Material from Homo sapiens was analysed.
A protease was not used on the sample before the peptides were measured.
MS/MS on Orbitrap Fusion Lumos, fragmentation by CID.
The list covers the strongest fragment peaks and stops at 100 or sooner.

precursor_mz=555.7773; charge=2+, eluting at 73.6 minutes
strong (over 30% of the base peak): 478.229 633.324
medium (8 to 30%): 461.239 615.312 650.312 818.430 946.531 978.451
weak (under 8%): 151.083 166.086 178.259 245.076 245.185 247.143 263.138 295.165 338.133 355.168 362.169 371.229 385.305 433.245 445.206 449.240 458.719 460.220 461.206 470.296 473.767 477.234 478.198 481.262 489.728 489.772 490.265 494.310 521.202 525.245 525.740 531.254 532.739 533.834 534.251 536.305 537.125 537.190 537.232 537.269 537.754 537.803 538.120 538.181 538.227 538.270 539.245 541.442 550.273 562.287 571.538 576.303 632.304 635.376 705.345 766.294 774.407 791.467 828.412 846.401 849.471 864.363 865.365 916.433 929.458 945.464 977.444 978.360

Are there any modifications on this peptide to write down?
No modification to report.

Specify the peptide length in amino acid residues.
Peptide length = 10 residues.

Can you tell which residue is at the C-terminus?
Phenylalanine [F].

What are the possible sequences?
VFDVTAPNTF (prob. 0.99)

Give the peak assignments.
166.086 [y1]; 478.229 [y4]; 650.312 [y6]; 247.143 [b2]; 362.169 [b3]; 461.239 [b4]; 562.287 [b5]; 633.324 [b6]; 945.464 [b9]; 460.220 [y4-18]; 461.206 [y4-17]; 531.254 [y5-18]; 632.304 [y6-18]; 846.401 [y8-18]; 615.312 [b6-18]; 433.245 [a4]
Probably co-isolated: VYDVVELKF, charge 2, m/z 556.30; its peaks: 263.138 [b2]; 477.234 [b4]; 536.305 [y4]; 576.303 [b5]; 635.376 [y5]; 705.345 [b6]; 818.430 [b7]; 849.471 [y7]